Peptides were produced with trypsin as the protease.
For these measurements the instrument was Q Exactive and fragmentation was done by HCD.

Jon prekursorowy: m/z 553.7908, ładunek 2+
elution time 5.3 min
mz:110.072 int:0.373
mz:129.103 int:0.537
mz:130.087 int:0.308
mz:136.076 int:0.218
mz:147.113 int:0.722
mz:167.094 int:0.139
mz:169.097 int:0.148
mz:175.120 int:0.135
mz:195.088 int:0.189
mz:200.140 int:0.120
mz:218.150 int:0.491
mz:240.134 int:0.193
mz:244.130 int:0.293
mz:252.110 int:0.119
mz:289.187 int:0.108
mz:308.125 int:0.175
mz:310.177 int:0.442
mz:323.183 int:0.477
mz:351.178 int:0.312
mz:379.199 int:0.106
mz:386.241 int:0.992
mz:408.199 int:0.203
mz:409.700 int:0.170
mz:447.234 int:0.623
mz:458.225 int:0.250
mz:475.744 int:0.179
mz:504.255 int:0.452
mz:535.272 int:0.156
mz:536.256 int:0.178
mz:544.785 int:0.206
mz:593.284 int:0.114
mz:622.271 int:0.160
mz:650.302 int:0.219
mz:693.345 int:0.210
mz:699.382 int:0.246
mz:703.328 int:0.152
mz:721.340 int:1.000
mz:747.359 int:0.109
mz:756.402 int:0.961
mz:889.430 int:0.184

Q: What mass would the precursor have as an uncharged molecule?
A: Computed: 1105.567 Da. Method: (m/z − 1.00728) × 2.

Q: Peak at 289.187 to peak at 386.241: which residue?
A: A gap of 97.054 fits proline (P), residue mass 97.053.

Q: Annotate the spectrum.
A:
ion	m/z
y1 +K	147.113
y2 +A	218.150
y3 +A	289.187
y4 +P	386.241
y9	699.382
y10 +G	756.402
y11++ +H	447.234
y12++ +G	475.744
y13++ +G	504.255
b4	351.178
b5 +G	408.199
b8 +GGA	593.284
b9 +G	650.302
b10 +A	721.340
b11++ +P	409.700
b12 +A	889.430
y1-NH3	130.087
y2-H2O	200.140
b10-H2O	703.328
a2	129.103
a4	323.183
a10	693.345
parent-H2O++	544.785
int GH-CO	167.094
int AP	169.097
int GH	195.088
int APA	240.134
int GGH	252.110
immonium H	110.072

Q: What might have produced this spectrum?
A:
#1 VGGHGGGAGAPAAK [firm]

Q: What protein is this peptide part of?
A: Nodulin-related protein 1 (NRP1, Q9ZQ80), residues 150 to 163; number of other genes with the same peptide: 3.